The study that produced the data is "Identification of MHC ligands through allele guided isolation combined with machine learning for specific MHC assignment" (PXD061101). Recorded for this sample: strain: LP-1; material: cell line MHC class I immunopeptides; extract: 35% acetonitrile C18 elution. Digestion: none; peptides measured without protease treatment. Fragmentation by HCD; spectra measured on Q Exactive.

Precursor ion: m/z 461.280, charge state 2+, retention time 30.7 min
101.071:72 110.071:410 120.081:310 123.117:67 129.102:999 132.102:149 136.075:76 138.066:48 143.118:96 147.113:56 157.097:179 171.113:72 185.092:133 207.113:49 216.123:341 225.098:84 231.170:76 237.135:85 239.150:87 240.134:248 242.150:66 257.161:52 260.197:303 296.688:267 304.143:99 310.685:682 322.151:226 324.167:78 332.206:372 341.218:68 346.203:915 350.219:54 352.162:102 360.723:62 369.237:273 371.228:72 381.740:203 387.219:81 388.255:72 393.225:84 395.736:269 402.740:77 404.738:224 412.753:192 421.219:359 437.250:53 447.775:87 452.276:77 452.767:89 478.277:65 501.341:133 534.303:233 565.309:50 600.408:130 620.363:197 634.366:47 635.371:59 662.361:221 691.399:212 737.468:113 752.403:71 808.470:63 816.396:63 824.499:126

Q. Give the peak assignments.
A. 132.102 -> y1 +L, 260.197 -> y2 +K, 388.255 -> y3 +Q, 501.341 -> y4 +I, 600.408 -> y5 +V, 737.468 -> y6 +H, 369.237 -> y6++, 824.499 -> y7 +S, 412.753 -> y7++, 185.092 -> b2 +PS, 322.151 -> b3 +H, 421.219 -> b4 +V, 534.303 -> b5 +I, 662.361 -> b6 +Q, 395.736 -> b7++ +K, 371.228 -> y3-NH3, 360.723 -> y6-NH3++, 304.143 -> b3-H2O, 387.219 -> b7-NH3++, 157.097 -> a2, 393.225 -> a4, 634.366 -> a6, 452.276 -> parent-H2O++, 452.767 -> parent-NH3++, 324.167 -> internal-SHV, 341.218 -> internal-VIQ, 350.219 -> internal-HVI, 437.250 -> internal-SHVI, 478.277 -> internal-HVIQ, 101.071 -> imm(Q), 110.071 -> imm(H)

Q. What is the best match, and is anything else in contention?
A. PSHVIQKL (0.99)

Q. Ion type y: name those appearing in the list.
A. y1, y2, y3, y4, y5, y6 and y7.